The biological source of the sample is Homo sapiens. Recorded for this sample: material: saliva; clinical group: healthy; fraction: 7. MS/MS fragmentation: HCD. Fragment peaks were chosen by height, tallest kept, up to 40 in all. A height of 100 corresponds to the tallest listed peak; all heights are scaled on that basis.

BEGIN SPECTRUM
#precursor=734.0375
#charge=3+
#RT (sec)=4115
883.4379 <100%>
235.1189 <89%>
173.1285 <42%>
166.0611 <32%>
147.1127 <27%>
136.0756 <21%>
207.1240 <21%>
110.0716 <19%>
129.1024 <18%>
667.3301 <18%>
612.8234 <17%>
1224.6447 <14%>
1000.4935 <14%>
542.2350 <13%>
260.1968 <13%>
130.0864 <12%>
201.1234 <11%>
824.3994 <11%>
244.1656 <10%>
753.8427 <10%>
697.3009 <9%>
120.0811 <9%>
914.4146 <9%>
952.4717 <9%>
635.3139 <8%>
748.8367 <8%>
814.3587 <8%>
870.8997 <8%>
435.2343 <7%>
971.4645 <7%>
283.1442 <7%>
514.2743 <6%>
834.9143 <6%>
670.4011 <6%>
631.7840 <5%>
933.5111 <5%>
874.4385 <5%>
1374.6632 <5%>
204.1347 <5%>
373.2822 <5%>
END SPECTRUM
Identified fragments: 147.1127 y1 +K, 260.1968 y2 +I, 373.2822 y3 +L, 933.5111 y8, 1224.6447 y11 +PGH, 612.8234 y11²⁺, 834.9143 y15²⁺, 883.4379 y16²⁺ +P, 1000.4935 y18²⁺ +PH, 667.3301 y18³⁺, 201.1234 b2 +SI, 435.2343 b4 +PH, 914.4146 b17²⁺, 129.1024 y1-H2O, 130.0864 y1-NH3, 874.4385 y16-H2O²⁺, 514.2743 b5-H2O, 173.1285 a2, 207.1240 int. PH-CO, 235.1189 int. PH, 542.2350 int. PGYSH, 110.0716 imm. H, 136.0756 imm. Y
Best hit: SIPHPGYSHPGHSNN[+0.9840]LMLIK
Match confidence: low
Also possible: SIPHPGYSHPGHSN[+0.9840]NLMLIK [very low]; SIPHPGYSHPGHSNDLMLIK [very low]